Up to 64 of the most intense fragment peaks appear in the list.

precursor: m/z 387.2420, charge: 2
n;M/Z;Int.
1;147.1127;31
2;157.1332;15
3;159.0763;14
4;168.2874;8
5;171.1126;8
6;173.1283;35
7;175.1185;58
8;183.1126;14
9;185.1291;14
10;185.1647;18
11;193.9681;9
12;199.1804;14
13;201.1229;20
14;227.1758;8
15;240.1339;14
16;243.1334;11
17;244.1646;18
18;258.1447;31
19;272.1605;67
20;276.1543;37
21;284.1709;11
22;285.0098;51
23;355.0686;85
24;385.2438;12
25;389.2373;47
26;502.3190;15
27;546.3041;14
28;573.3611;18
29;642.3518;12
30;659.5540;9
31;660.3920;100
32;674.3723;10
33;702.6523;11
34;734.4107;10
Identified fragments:
y1 +K 147.1127
y2 +E 276.1543
y3 +I 389.2373
y4 +I 502.3190
y5 +A 573.3611
y6 +S 660.3920
b2 +IS 201.1229
b3 +A 272.1605
b4 +I 385.2438
y2-H2O 258.1447
b2-H2O 183.1126
a2 173.1283
a3 244.1646
int. AI-CO 157.1332
int. SA 159.0763
int. AI 185.1291
int. II-CO 199.1804
int. II 227.1758
int. IE 243.1334
Leading candidate: ISAIIEK (0.95)
Calculated mass: 772.4695 Da; Precursor error: -0.0 ppm; Measured neutral mass: 772.469 Da; Residues whose order the peaks leave open: none

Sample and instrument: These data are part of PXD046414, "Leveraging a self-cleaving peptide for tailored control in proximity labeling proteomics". Taxon: Homo sapiens. Proteins were digested with trypsin. Acquisition was done on Q Exactive HF. Charge deconvolution was applied to those fragments whose charge was readable.